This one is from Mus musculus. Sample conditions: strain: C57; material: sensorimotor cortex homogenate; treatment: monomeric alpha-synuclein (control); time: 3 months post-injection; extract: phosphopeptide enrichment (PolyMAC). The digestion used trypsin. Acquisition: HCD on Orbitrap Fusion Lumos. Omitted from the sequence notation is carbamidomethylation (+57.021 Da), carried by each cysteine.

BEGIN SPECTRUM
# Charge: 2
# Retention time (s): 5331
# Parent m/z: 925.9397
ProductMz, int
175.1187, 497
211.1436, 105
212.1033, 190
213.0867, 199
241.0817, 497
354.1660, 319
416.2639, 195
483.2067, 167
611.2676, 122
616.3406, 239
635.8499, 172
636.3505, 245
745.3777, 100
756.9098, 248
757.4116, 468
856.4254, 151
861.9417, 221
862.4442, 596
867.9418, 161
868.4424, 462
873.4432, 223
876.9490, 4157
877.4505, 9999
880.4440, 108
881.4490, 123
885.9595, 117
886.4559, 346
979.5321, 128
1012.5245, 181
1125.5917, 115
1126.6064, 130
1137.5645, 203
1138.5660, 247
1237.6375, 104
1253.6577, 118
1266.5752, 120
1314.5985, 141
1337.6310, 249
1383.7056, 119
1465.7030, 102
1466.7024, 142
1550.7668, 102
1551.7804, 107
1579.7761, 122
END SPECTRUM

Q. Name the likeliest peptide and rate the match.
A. (+42.01)-S(+79.97)ELEQLRQEAEQLR, probability 0.99

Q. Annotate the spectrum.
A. 175.1187 y1, 241.0817 b2-98, 354.1660 b3-98, 416.2639 y3, 483.2067 b4-98, 611.2676 b5-98, 616.3406 y5, 635.8499 y10^2+, 636.3505 y10^2+ iso1, 745.3777 y6, 756.9098 y12^2+, 873.4432 y7, 876.9490 parent-98^2+, 880.4440 b7-98, 1012.5245 y8-17, 1125.5917 y9-17, 1253.6577 y10-17, 1337.6310 b11-98, 1465.7030 b12-98, 1466.7024 b12-98 iso1

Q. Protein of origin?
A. Guanine nucleotide-binding protein G(I)/G(S)/G(T) subunit beta-2 (Gnb2, P62880), residues 2 to 15 (not unique: other genes encoding it, 1).

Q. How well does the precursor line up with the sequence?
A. The error is +4.2 ppm relative to the theoretical m/z of 925.9358.

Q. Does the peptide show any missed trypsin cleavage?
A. Count: 1. Location: after R7.